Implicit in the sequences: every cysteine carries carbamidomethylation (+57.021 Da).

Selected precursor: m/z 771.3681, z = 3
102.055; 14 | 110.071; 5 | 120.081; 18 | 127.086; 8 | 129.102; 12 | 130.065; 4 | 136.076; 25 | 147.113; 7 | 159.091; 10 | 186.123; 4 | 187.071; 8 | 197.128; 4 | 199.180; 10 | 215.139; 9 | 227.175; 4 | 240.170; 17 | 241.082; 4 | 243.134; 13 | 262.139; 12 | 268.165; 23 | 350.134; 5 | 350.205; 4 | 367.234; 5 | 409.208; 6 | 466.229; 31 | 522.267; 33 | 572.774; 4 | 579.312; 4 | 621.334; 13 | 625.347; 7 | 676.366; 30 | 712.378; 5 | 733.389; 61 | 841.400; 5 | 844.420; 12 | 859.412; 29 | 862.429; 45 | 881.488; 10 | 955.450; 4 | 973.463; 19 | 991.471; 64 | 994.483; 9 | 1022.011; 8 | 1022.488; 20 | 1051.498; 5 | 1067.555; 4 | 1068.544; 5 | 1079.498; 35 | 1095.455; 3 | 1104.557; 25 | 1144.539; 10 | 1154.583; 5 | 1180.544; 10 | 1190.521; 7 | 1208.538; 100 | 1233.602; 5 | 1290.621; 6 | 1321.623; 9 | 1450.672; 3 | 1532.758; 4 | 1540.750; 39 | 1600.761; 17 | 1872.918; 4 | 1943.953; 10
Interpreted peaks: 102.055 Imm-E, 110.071 Imm-H, 120.081 Imm-F, 129.102 y(1)-H2O, 136.076 Imm-Y, 147.113 y(1), 187.071 int GE, 199.180 a(2), 215.139 int EI-CO, 227.175 b(2), 243.134 int EI, 262.139 y(2), 268.165 int GPL, 350.134 int YGE, 409.208 y(3), 466.229 y(4), 579.312 y(5), 625.347 b(5), 676.366 y(6), 712.378 b(6), 733.389 y(7), 841.400 b(7)-H2O, 844.420 y(8)-H2O, 859.412 b(7), 862.429 y(8), 973.463 y(9)-H2O, 991.471 y(9), 1051.498 a(9), 1079.498 b(9), 1104.557 y(10), 1144.539 b(10)-CH4SO, 1180.544 a(10), 1190.521 b(10)-H2O, 1208.538 b(10), 1233.602 y(11), 1290.621 y(12), 1321.623 b(11), 1450.672 b(12)
Proposed peptide: LLNHFSM[+15.9949]YGEIEEGPLGFDK (confidence 99%)
Chemical formula: C105H154N24O33S; Calculated monoisotopic mass: 2311.0831 Da; Mass error: -0.3 ppm; Share of listed intensity explained: 73%; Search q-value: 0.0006; Measured neutral mass: 2311.082 Da

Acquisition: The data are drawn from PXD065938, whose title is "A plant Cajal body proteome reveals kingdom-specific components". The sample analysed here came from Nicotiana benthamiana. enzyme=trypsin. Fragment m/z values are singly charged equivalents where a charge could be assigned, and as recorded otherwise.